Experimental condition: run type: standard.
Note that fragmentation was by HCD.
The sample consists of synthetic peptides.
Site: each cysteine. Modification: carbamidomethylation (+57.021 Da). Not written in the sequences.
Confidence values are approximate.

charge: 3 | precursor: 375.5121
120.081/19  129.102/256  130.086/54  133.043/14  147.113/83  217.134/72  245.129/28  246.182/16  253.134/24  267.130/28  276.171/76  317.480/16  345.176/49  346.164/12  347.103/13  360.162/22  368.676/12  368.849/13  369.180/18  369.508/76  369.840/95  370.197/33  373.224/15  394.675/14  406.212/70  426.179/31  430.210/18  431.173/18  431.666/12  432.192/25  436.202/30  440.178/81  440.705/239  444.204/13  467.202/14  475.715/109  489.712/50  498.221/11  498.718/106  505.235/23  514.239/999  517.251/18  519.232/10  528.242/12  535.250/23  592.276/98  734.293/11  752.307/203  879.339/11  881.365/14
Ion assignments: 514.24 y8^2+; 129.10 y1-18; 440.71 y7^2+; 752.31 y6; 592.28 y5; 369.84 precursor-17^3+; 147.11 y1; 440.18 b7^2+; 276.17 int FK; 369.51 precursor-18^3+; 217.13 a2; 406.21 y3; 130.09 y1-17; 489.71 b8^2+; 436.20 int FKC; 245.13 b2; 267.13 b4^2+; 432.19 y7-17^2+; 505.24 y8-18^2+; 535.25 y4; 360.16 b6^2+; 120.08 immonium F; 517.25 y4-18; 431.17 b7-18^2+; 246.18 y2; 373.22 b3; 133.04 immonium C(cam); 347.10 int CGE; 431.67 b7-17^2+; 879.34 b7; 734.29 y6-18
Matches:
- PFKCGECVK: firm, 99%
Mods: only the fixed ones; Theoretical neutral mass: 1123.5154 Da; Error: -0.9 ppm; Explained intensity: 84%; Precursor neutral mass: 1123.514 Da